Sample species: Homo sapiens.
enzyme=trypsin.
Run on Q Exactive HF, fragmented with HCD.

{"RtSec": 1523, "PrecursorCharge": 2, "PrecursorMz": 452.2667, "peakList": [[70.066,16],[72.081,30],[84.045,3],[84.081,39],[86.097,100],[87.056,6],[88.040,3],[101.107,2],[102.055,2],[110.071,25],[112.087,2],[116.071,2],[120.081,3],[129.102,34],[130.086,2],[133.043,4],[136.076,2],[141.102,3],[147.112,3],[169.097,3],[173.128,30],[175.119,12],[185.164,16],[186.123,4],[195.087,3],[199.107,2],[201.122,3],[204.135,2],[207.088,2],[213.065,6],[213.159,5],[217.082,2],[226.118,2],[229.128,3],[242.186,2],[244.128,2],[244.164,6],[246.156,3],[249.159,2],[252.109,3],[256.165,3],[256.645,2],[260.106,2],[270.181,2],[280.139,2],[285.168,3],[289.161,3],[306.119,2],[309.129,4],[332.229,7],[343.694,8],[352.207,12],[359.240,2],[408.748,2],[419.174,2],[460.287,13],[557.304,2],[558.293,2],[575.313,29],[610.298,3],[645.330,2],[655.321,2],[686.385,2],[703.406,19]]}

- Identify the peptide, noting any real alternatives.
    SLKDTIAR - 0.99

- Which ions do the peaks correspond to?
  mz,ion
175.119,y1
246.156,y2
359.240,y3
460.287,y4
575.313,y5
703.406,y6
352.207,y6++
408.748,y7++
201.122,b2
229.128,y2-NH3
557.304,y5-H2O
558.293,y5-NH3
686.385,y6-NH3
343.694,y6-NH3++
173.128,a2
217.082,int(DT)
242.186,int(LK)
244.128,int(KD)
84.081,Imm-K-NH3
86.097,Imm-L/I
88.040,Imm-D
101.107,Imm-K
112.087,Imm-R-NH3

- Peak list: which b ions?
  b2.

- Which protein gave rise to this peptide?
  Phosphoglycerate mutase 2 (PGAM2, P15259), residues 155 to 162; the same sequence is also encoded elsewhere (other genes: 1).

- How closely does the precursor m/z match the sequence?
  The error is +0.4 ppm relative to the theoretical m/z of 452.2665.